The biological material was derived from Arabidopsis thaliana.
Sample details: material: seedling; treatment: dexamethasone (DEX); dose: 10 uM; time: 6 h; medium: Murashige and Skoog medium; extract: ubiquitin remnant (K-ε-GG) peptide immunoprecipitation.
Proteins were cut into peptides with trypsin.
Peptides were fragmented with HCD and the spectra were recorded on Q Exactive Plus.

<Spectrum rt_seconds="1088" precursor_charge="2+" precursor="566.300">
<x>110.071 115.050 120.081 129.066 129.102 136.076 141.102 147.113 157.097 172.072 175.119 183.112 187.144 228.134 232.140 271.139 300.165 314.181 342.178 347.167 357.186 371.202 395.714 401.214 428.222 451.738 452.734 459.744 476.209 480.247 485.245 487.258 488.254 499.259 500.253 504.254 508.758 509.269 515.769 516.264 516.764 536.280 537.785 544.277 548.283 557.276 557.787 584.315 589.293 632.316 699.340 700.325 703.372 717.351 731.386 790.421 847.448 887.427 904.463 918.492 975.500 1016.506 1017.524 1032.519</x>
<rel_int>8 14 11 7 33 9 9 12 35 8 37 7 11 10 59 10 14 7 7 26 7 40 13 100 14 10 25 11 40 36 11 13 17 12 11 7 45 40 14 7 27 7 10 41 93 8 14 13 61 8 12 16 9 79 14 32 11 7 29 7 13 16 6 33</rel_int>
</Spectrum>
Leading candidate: VGANK[+114.0429]FPER (99%)
Elemental formula: C49H78N16O15
Theoretical neutral mass: 1130.5833 Da
Matched intensity: 44%
Backbone bonds with an ion: 7 of 8
Measured neutral mass: 1130.585 Da
Order not shown by the fragments: P7-E8
Annotated peaks:
- imm(F), 120.081
- int GA, 129.066
- a2, 129.102
- b2, 157.097
- y1, 175.119
- b3, 228.134
- a4, 314.181
- b4, 342.178
- b6-H2O^2+, 357.186
- y5^2+, 395.714
- y3, 401.214
- int ANK[+114.0429], 428.222
- y6^2+, 452.734
- int GANK[+114.0429], 485.245
- y7^2+, 488.254
- int NK[+114.0429]F, 504.254
- y8^2+, 516.764
- y4, 548.283
- parent-NH3^2+, 557.787
- b5, 584.315
- b6, 731.386
- y5, 790.421
- y6, 904.463
- y7, 975.500
- y8, 1032.519